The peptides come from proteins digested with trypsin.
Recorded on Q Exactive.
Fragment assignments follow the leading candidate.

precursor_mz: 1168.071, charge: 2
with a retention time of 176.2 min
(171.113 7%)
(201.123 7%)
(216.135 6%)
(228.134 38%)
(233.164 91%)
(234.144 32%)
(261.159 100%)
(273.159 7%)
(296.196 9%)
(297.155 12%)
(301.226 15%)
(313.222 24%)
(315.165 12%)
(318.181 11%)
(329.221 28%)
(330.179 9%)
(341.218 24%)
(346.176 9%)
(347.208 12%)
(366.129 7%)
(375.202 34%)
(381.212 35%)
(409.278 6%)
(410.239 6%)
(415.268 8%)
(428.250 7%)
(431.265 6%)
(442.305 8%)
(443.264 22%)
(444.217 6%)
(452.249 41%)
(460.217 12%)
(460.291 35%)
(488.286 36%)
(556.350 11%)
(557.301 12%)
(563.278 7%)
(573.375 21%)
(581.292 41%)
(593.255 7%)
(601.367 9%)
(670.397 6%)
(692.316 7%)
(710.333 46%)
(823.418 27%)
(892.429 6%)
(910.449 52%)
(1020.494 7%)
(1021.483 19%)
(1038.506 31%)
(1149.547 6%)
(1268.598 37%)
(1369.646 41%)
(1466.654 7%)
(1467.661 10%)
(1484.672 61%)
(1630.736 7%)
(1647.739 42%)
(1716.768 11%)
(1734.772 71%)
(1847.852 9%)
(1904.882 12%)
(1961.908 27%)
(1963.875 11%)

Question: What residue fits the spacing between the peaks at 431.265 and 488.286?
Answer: Gap 57.021: glycine (G), residue mass 57.021.

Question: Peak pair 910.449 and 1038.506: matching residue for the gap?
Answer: The spacing comes out at 128.057. That corresponds to glutamine (Q), residue mass 128.059.

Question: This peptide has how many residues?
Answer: Number of residues: 21.

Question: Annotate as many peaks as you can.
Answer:
mz,ion
234.14,y2 +SK
381.21,y3 +F
452.25,y4 +A
581.29,y5 +E
710.33,y6 +E
823.42,y7 +L
910.45,y8 +S
1038.51,y9 +Q
1268.60,y11 +TE
1369.65,y12 +T
1484.67,y13 +D
1647.74,y14 +Y
1734.77,y15 +S
1847.85,y16 +L
1904.88,y17 +G
1961.91,y18 +G
261.16,b2 +LF
431.27,b4 +IG
488.29,b5 +G
601.37,b6 +L
216.14,y2-H2O
563.28,y5-H2O
1020.49,y9-H2O
1021.48,y9-NH3
1149.55,y10-H2O
1466.65,y13-H2O
1716.77,y15-H2O
670.40,b7-H2O
233.16,a2
460.29,a5
573.38,a6
171.11,int(IG)
201.12,int(LS)
228.13,int(IGG)
315.17,int(GGLS)
318.18,int(FIG)
341.22,int(IGGL)
366.13,int(SYD)
375.20,int(FIGG)
1467.66,y13-H2O iso1

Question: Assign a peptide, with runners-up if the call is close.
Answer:
1. LFIGGLSYDTTEQSLEEAFSK (very strong)

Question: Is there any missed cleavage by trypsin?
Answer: It has none.

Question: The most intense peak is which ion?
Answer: m/z 261.159 is identified as b2, representing the first 2 residues (LF), charge 1+.